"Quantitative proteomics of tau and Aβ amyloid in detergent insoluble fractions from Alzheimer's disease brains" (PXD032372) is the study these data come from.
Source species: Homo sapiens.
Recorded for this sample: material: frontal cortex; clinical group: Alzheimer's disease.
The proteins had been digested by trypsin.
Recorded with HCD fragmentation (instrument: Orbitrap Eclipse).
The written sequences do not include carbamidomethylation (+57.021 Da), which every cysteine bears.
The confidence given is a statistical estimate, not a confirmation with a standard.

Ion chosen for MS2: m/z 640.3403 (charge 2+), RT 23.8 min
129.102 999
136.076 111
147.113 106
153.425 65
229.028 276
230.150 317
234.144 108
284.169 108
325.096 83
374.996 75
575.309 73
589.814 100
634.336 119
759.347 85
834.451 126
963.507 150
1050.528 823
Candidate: TKSETVTGELSK
Conf.: almost certain
Lower-ranked matches: none
PTMs: none
Molecular formula: C53H94N14O22
Calculated mass: 1278.6667 Da
Cleavages seen: 7 of 11
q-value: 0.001
Protein match: Ankyrin repeat and sterile alpha motif domain-containing protein 1B (ANKS1B, Q7Z6G8)
Taxon: Homo sapiens
Neutral mass: 1278.666 Da
Peak identities: 129.102 is y1-H2O, 147.113 is y1, 230.150 is b2, 234.144 is y2, 589.814 is y11^2+, 634.336 is y6, 834.451 is y8, 963.507 is y9, 1050.528 is y10